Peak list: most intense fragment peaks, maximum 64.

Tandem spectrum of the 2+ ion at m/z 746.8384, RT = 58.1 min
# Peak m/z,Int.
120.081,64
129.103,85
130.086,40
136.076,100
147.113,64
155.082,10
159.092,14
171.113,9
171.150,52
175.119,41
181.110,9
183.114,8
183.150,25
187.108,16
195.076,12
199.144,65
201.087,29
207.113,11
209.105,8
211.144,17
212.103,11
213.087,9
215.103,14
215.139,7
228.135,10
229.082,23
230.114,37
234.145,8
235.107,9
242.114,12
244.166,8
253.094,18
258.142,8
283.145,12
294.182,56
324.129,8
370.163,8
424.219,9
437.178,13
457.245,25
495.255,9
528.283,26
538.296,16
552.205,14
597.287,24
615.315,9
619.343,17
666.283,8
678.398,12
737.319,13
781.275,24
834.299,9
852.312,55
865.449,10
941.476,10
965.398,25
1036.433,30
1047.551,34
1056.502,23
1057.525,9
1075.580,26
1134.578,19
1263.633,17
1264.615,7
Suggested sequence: [Acetyl]-DAAHDGGDAIAYFK (prob. 60%); something unlisted (prob. 40%)
Neutral mass: 1491.662 Da
Fragment matches:
m/z 136.076: imm Y
m/z 129.103: y1-H2O
m/z 120.081: imm F
m/z 147.113: y1
m/z 294.182: y2
m/z 852.312: b9
m/z 130.086: y1-NH3
m/z 1036.433: b11
m/z 201.087: a2
m/z 528.283: y4
m/z 965.398: b10
m/z 457.245: y3
m/z 781.275: b8
m/z 597.287: y11 2+
m/z 229.082: b2
m/z 1056.502: y10
m/z 253.094: int. HD
m/z 552.205: b5
m/z 437.178: b4
m/z 207.113: int. AY-CO
m/z 941.476: y9
m/z 235.107: int. AY
m/z 834.299: b9-H2O
m/z 181.110: int. AH-CO
m/z 324.129: int. AHD
m/z 209.105: int. AH

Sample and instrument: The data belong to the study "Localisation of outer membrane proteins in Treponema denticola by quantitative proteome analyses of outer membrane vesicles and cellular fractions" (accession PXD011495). The sample originates from Treponema denticola ATCC 35405. Protease for the digest: trypsin. MS2 spectra: HCD, acquired on Q Exactive.